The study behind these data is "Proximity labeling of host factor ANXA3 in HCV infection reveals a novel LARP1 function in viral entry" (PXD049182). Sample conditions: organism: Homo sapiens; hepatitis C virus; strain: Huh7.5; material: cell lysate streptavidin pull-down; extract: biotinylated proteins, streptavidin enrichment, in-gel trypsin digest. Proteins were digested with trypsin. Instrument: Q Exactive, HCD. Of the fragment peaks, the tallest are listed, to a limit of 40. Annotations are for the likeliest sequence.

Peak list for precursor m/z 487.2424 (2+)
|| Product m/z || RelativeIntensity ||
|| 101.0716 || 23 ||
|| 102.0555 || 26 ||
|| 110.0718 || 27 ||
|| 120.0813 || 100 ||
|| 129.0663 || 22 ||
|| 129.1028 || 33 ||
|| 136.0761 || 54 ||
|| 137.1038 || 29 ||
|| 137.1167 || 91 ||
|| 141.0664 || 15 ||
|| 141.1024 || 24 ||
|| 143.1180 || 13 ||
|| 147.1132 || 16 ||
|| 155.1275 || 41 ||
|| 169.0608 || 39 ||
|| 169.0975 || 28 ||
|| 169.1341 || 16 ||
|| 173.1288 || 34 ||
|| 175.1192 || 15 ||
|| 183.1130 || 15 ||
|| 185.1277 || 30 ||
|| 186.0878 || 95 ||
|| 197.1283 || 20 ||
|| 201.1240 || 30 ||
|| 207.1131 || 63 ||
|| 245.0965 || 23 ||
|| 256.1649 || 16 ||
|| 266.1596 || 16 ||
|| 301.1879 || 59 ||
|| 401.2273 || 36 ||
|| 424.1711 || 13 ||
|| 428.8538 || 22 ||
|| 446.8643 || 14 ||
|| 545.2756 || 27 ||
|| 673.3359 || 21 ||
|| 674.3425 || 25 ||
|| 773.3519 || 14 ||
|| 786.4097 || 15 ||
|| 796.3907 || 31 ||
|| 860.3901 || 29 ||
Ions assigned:
- 101.07: Imm-Q
- 137.12: y1-18
- 155.13: y1
- 173.13: a2
- 183.11: b2-18
- 201.12: b2
- 266.16: y2-17
- 773.35: y6
- 796.39: y7-64
- 860.39: y7
Ranked matches:
* ISDDLM[Oxidation]QK[Label:13C(6)15N(2)] | 60%
* something unlisted | 40%
Neutral mass: 972.470 Da